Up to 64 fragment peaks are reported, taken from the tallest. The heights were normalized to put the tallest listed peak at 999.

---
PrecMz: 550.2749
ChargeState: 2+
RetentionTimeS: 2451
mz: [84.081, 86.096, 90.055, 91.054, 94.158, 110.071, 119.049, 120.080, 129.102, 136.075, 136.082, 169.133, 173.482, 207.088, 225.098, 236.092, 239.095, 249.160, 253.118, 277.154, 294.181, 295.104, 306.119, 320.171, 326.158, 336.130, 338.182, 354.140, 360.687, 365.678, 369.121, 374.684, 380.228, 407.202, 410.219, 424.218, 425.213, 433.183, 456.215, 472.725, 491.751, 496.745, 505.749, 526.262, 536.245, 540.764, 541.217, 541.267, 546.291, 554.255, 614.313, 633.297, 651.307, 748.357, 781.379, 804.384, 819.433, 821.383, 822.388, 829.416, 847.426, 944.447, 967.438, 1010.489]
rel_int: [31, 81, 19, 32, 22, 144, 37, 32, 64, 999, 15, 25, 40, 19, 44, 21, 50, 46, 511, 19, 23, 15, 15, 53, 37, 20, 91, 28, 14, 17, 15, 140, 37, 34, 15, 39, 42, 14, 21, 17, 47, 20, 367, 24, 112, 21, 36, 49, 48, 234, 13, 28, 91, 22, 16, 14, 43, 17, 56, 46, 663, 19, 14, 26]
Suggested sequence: SLHSEPPVYA
Assignment confidence: 0.95
Alternatives: none close
Molecular formula: C50H74N12O16
Theoretical neutral mass: 1098.5346 Da
Precursor mass error: +0.6 ppm
Matched intensity: 83%
Protein match: Transcription factor Jun (JUN, P05412)
Location: 162-171
Observed mass: 1098.535 Da
Peak labels: 86.096 (L/I immonium); 90.055 (y(1)); 110.071 (H immonium); 136.075 (Y immonium); 207.088 (internal-HS-H2O); 225.098 (internal-HS); 253.118 (y(2)); 294.181 (internal-PPV); 320.171 (b(3)-H2O); 326.158 (b(6)^2); 336.130 (internal-HSE-H2O); 338.182 (b(3)); 354.140 (internal-HSE); 365.678 (b(7)-H2O^2); 374.684 (b(7)^2); 407.202 (b(4)-H2O); 424.218 (b(8)^2); 425.213 (b(4)); 496.745 (b(9)-H2O^2); 505.749 (b(9)^2); 526.262 (a(5)); 536.245 (b(5)-H2O); 541.267 (parent-H2O^2); 546.291 (y(5)); 554.255 (b(5)); 633.297 (b(6)-H2O); 651.307 (b(6)); 748.357 (b(7)); 819.433 (a(8)); 829.416 (b(8)-H2O); 847.426 (b(8)); 1010.489 (b(9))

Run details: Source organism: Homo sapiens. Experimental condition: run type: fraction series; strain: SK-N-MC expressing HLA-A*02:01; material: cells; health: Ewing sarcoma; treatment: interferon gamma; dose: 100 IU/mL; time: 24 h; extract: HLA class I peptides (bb7.2 immunoprecipitation); fraction: 3. Protease treatment was omitted before the peptides were measured. Instrument: Orbitrap Fusion, HCD.